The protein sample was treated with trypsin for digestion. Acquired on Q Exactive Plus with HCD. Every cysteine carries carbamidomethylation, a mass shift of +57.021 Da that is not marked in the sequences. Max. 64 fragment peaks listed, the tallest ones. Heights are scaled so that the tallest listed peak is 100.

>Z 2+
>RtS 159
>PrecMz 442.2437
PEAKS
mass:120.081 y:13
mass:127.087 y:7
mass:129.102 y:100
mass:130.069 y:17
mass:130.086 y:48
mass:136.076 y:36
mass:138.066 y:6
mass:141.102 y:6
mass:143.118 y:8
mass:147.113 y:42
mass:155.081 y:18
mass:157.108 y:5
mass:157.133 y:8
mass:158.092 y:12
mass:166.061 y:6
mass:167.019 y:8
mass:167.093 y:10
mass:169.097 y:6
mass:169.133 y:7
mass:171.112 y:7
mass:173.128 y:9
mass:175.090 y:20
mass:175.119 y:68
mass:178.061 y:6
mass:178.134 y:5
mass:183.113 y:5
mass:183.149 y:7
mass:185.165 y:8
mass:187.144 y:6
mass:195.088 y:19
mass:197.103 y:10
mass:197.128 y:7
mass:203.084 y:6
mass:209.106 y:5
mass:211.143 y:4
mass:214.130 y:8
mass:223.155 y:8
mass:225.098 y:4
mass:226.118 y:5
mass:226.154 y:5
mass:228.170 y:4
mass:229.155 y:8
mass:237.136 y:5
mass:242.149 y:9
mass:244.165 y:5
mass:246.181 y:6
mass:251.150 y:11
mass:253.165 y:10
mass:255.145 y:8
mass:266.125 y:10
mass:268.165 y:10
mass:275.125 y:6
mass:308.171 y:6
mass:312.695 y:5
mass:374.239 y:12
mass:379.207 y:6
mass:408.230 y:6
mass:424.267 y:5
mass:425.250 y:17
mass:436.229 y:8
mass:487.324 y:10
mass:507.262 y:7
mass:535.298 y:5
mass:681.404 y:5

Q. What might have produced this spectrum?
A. MAGHLGAVK (confident, 99%)

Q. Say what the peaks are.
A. 129.102 y1-H2O+ | 130.086 y1-NH3+ | 147.113 y1+ | 175.090 a2+ | 203.084 b2+ | 228.170 y2-H2O+ | 229.155 y2-NH3+ | 242.149 internal LGA | 244.165 y5++ | 246.181 y2+ | 266.125 internal AGH | 308.171 internal GHL | 312.695 y6++ | 374.239 y4+ | 379.207 internal AGHL | 487.324 y5+ | 681.404 y7+

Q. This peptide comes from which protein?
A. Large ribosomal subunit protein uL3 (rplC, A0A084Y6J1, Candidatus Accumulibacter), residues 153 to 161.